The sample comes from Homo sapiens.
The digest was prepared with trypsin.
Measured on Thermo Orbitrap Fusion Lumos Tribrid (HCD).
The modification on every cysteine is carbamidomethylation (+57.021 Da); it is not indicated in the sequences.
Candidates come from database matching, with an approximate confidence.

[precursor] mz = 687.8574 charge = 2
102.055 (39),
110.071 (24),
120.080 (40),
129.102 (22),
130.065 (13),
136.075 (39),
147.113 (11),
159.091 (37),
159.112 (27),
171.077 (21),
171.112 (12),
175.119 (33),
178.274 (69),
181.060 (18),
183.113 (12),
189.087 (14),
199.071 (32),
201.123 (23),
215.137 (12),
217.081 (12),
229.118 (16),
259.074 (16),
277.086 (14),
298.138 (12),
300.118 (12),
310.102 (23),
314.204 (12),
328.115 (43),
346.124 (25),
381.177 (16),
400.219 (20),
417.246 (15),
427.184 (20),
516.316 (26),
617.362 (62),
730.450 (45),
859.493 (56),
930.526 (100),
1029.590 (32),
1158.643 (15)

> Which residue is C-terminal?
Arginine [R].

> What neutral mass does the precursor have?
M = (m/z − 1.00728) × 2 = 1373.700 Da.

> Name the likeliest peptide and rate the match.
ESEVAELTVLER
How sure: confident, 99%

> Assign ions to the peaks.
102.055 -> a1, 171.112 -> internal VA, 175.119 -> y1, 183.113 -> internal TV-H2O, 189.087 -> a2, 199.071 -> b2-H2O, 201.123 -> internal TV, 215.137 -> internal LT, 217.081 -> b2, 229.118 -> internal EV, 328.115 -> b3-H2O, 346.124 -> b3, 400.219 -> y3-NH3, 417.246 -> y3, 427.184 -> b4-H2O, 516.316 -> y4, 617.362 -> y5, 730.450 -> y6, 859.493 -> y7, 930.526 -> y8, 1029.590 -> y9, 1158.643 -> y10

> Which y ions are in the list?
y1, y3, y4, y5, y6, y7, y8, y9 and y10.